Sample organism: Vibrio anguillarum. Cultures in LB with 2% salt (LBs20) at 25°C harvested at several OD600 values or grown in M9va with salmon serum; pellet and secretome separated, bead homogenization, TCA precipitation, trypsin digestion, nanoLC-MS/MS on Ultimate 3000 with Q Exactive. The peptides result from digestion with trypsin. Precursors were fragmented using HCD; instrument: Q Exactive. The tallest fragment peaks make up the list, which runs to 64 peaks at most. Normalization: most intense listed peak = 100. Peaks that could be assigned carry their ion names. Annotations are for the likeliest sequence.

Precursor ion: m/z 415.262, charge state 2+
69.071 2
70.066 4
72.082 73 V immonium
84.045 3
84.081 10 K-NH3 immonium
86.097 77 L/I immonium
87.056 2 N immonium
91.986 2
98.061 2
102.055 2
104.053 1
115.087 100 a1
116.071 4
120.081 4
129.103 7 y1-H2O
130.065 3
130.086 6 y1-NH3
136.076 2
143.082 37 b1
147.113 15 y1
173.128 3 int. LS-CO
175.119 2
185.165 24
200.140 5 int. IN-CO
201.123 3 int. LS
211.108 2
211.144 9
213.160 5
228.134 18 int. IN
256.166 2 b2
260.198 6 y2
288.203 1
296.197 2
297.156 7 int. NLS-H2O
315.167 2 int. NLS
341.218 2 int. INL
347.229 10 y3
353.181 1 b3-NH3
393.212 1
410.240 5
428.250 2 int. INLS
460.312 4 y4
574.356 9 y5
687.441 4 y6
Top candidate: [Carbamyl]-VINLSIK (highly likely)
Molecular formula: C37H68N10O11; Calculated mass: 828.5069 Da; Matched intensity: 83%; Protein: 30S ribosomal protein S1 (rpsA, A0A191W300); Protein's organism: Vibrio anguillarum; Precursor neutral mass: 828.509 Da; Residues the ladder does not order: none